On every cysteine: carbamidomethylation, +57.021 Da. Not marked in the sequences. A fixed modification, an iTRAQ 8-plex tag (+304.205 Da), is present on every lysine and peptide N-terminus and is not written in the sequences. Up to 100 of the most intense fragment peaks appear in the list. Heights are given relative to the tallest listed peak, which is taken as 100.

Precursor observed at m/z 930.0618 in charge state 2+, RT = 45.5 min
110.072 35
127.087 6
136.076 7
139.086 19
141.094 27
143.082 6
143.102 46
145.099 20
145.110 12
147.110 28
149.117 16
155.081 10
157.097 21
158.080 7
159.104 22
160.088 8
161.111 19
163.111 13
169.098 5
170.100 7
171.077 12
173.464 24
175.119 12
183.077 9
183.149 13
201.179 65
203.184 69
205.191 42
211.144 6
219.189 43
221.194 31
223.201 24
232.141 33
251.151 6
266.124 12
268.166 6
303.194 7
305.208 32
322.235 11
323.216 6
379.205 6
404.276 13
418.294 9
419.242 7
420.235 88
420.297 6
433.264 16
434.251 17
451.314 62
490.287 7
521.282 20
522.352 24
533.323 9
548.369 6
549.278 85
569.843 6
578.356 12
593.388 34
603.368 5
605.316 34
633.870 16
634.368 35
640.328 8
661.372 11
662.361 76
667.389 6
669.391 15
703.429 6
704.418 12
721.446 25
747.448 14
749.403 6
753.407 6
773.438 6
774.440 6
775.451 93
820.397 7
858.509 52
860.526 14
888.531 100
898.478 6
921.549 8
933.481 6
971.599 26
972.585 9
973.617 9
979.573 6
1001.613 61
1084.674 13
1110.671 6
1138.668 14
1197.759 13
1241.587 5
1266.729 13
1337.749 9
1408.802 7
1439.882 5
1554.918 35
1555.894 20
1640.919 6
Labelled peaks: 451.314 y1+, 522.352 y2+, 593.388 y3+, 721.446 y4+, 858.509 y5+, 971.599 y6+, 1084.674 y7+, 1197.759 y8+, 1439.882 y10+, 420.235 b1+, 549.278 b2+, 662.361 b3+, 775.451 b4+, 888.531 b5+, 1001.613 b6+, 1138.668 b7+, 569.843 b7++, 1266.729 b8+, 633.870 b8++, 1337.749 b9+, 669.391 b9++, 1408.802 b10+, 704.418 y4-NH3+, 521.282 a2+, 634.368 a3+, 747.448 a4+, 973.617 a6+, 1110.671 a7+, 921.549 parent-NH3++, 143.082 int(AA), 251.151 int(LH), 266.124 int(HQ), 379.205 int(LHQ), 110.072 Imm-H, 305.208 intact tag
Interpretation: DEILLLHQAAK (very strong)
Elemental formula: C70[13C]14H143N21[15N]2O23
Calculated mass: 1858.1138 Da
Precursor error: -2.5 ppm
Backbone bonds with an ion: 10 of 10
Stretches of unproven order: none

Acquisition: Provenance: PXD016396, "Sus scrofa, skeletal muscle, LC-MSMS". The sample derives from Sus scrofa domesticus. The sample: run type: fraction series; strain: Duroc x Landrace x Large White crossbred; material: longissimus dorsi skeletal muscle; multiplexed diets: control (1.31% lysine), lysine deficiency (0.83% lysine), lysine rescue, pooled reference; fraction: 14. Proteins were proteolysed with trypsin. The measurements used Orbitrap Fusion as the mass spectrometer and HCD for fragmentation.